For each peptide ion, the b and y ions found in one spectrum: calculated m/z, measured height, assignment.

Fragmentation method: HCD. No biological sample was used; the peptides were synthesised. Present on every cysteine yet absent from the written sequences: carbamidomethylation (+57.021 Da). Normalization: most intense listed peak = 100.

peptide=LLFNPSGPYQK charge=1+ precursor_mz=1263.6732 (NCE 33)
```
(1150.589 3) "y10+",
(1117.568 3) "b10+",
(1037.505 12) "y9+",
(989.509 2) "b9+",
(890.437 19) "y8+",
(826.446 1) "b8+",
(776.394 100) "y7+",
(729.393 4) "b7+",
(679.341 9) "y6+",
(672.372 3) "b6+",
(592.309 38) "y5+",
(585.340 2) "b5+",
(535.287 31) "y4+",
(488.287 5) "b4+",
(438.235 3) "y3+",
(374.244 3) "b3+",
(275.171 6) "y2+",
(227.175 7) "b2+"
```

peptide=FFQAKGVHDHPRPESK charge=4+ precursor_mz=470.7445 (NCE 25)
```
(850.453 3) "y7+",
(729.384 9) "y13++",
(693.865 4) "y12++",
(629.818 9) "y11++",
(601.307 6) "y10++",
(578.301 95) "y15+++",
(551.773 11) "y9++",
(549.611 23) "b14+++",
(529.278 100) "y14+++",
(515.759 13) "b9++",
(486.592 27) "y13+++",
(483.244 7) "y8++",
(462.913 6) "y12+++",
(460.240 5) "y4+",
(458.245 1) "b8++",
(425.730 34) "y7++",
(423.203 4) "b3+",
(420.214 5) "y11+++",
(401.207 2) "y10+++",
(368.184 6) "y9+++",
(357.201 5) "y6++",
(295.144 20) "b2+",
(284.156 2) "y7+++",
(234.145 18) "y2+",
(147.113 6) "y1+"
```

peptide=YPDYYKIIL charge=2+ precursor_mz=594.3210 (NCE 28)
```
(1056.540 10) "b8+",
(1024.571 12) "y8+",
(943.456 34) "b7+",
(927.519 19) "y7+",
(830.372 21) "b6+",
(812.492 10) "y6+",
(702.277 6) "b5+",
(649.428 10) "y5+",
(539.214 11) "b4+",
(528.774 16) "b8++",
(512.789 100) "y8++",
(486.365 5) "y4+",
(472.232 14) "b7++",
(415.690 2) "b6++",
(376.150 15) "b3+",
(358.270 1) "y3+",
(261.123 12) "b2+",
(245.186 24) "y2+",
(132.102 12) "y1+"
```

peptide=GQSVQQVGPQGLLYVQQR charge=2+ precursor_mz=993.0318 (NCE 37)
```
(1613.876 6) "y14+",
(1485.817 11) "y13+",
(1357.759 29) "y12+",
(1258.690 100) "y11+",
(1201.669 30) "y10+",
(1104.616 3) "y9+",
(976.557 16) "y8+",
(919.536 5) "y7+",
(807.442 7) "y14++",
(806.452 17) "y6+",
(727.373 2) "b7+",
(693.368 24) "y5+",
(628.305 3) "b6+",
(601.338 1) "y10++",
(530.305 18) "y4+",
(500.246 4) "b5+",
(431.236 23) "y3+",
(372.188 6) "b4+",
(303.178 11) "y2+",
(273.119 20) "b3+",
(186.087 26) "b2+",
(175.119 16) "y1+"
```

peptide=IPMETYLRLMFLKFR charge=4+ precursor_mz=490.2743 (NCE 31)
```
(874.473 54) "y13++",
(808.953 100) "y12++",
(744.431 51) "y11++",
(710.435 9) "y5+",
(693.908 15) "y10++",
(615.669 86) "y14+++",
(612.376 9) "y9++",
(583.318 20) "y13+++",
(563.366 8) "y4+",
(539.638 12) "y12+++",
(502.765 7) "b8++",
(450.282 10) "y3+",
(322.187 9) "y2+",
(211.144 7) "b2+",
(175.119 20) "y1+"
```

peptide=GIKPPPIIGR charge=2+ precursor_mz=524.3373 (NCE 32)
```
(877.562 3) "y8+",
(749.467 100) "y7+",
(652.414 22) "y6+",
(555.361 10) "y5+",
(458.309 1) "y4+",
(439.285 9) "y8++",
(396.261 4) "b4+",
(375.237 33) "y7++",
(345.224 1) "y3+",
(326.711 14) "y6++",
(299.208 1) "b3+",
(278.184 3) "y5++",
(232.140 1) "y2+",
(175.119 2) "y1+",
(171.113 1) "b2+"
```

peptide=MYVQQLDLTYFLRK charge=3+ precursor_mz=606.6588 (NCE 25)
```
(1296.731 2) "y10+",
(1168.672 2) "y9+",
(1055.588 4) "y8+",
(991.492 1) "b8+",
(940.561 3) "y7+",
(878.408 2) "b7+",
(843.964 40) "y13++",
(827.477 5) "y6+",
(762.433 100) "y12++",
(726.430 6) "y5+",
(712.898 37) "y11++",
(650.297 1) "b5+",
(648.869 15) "y10++",
(584.840 6) "y9++",
(563.366 3) "y4+",
(528.298 2) "y8++",
(522.238 1) "b4+",
(470.784 3) "y7++",
(416.298 1) "y3+",
(414.242 2) "y6++",
(394.180 7) "b3+",
(363.719 1) "y5++",
(303.214 1) "y2+",
(295.111 31) "b2+",
(282.187 1) "y4++",
(147.113 1) "y1+"
```